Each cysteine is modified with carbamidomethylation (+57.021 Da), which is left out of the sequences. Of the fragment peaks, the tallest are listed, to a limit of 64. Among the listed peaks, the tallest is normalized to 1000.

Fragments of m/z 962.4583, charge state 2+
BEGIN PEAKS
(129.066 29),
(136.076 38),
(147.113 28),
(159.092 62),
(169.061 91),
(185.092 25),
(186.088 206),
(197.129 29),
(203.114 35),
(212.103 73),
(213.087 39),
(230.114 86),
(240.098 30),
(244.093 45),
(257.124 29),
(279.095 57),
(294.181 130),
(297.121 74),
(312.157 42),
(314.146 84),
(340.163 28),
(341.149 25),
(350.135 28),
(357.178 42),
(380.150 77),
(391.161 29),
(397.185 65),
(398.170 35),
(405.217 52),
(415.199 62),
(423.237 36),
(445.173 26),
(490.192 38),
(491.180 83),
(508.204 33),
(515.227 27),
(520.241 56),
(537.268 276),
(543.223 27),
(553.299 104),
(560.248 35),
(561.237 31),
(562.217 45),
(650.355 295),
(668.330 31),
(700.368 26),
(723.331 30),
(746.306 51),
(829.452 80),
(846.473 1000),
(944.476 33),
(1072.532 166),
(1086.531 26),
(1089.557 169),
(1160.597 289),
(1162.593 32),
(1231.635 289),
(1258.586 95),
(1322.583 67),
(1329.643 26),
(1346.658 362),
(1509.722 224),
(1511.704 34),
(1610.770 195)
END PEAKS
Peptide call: GQQTYDAAQDPVLNEFK (prob. 0.99)
Elemental formula: C84H126N22O30
Calculated monoisotopic mass: 1922.9010 Da
Explained intensity: 85%
Assignments: [(846.473, "y7+"), (1346.658, "y12+"), (650.355, "y5+"), (1160.597, "y10+"), (1231.635, "y11+"), (537.268, "y4+"), (1509.722, "y13+"), (186.088, "b2+"), (1610.770, "y14+"), (1089.557, "y9+"), (1072.532, "y9-NH3+"), (294.181, "y2+"), (553.299, "int. PVLNE"), (169.061, "b2-NH3+"), (230.114, "int. QT"), (314.146, "b3+"), (829.452, "y7-NH3+"), (297.121, "b3-NH3+"), (212.103, "int. QT-H2O"), (397.185, "b4-H2O+"), (279.095, "int. YD"), (520.241, "y4-NH3+"), (405.217, "y3-H2O+"), (746.306, "b7-H2O+"), (244.093, "int. QD"), (357.178, "int. LNE"), (312.157, "int. DPV"), (213.087, "int. DP"), (136.076, "Y immonium"), (398.170, "b4-NH3+"), (560.248, "b5-H2O+"), (944.476, "y8-NH3+"), (508.204, "int. QTYD"), (561.237, "b5-NH3+"), (197.129, "int. PV"), (391.161, "int. NEF"), (257.124, "int. QQ"), (147.113, "y1+"), (350.135, "int. YDA"), (700.368, "int. PVLNEF"), (1329.643, "y12-NH3+"), (341.149, "int. QDP"), (185.092, "int. DP-CO")]

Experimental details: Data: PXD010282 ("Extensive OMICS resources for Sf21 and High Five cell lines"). Organisms in this study: Spodoptera frugiperda and Trichoplusia ni. Protease for the digest: trypsin. Fragment m/z values are singly charged equivalents where a charge could be assigned, and as recorded otherwise.